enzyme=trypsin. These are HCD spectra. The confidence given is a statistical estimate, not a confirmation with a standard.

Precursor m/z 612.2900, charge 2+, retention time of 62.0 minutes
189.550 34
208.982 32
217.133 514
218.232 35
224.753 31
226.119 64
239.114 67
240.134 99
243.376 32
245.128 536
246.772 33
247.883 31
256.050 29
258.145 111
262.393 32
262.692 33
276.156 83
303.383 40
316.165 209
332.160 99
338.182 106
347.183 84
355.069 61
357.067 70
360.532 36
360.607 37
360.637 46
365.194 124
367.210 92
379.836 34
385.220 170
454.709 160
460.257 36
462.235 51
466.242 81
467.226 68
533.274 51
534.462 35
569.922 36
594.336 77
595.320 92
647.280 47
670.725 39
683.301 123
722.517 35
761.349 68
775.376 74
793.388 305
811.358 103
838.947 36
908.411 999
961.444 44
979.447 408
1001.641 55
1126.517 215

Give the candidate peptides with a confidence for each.
PFAPQSEEYR
Confidence: 0.99

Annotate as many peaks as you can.
* 217.133 = a2
* 226.119 = internal PQ
* 245.128 = b2
* 316.165 = b3
* 338.182 = y2
* 454.709 = y7²⁺
* 467.226 = y3
* 683.301 = y5
* 811.358 = y6
* 908.411 = y7
* 961.444 = y8-H2O
* 979.447 = y8
* 1126.517 = y9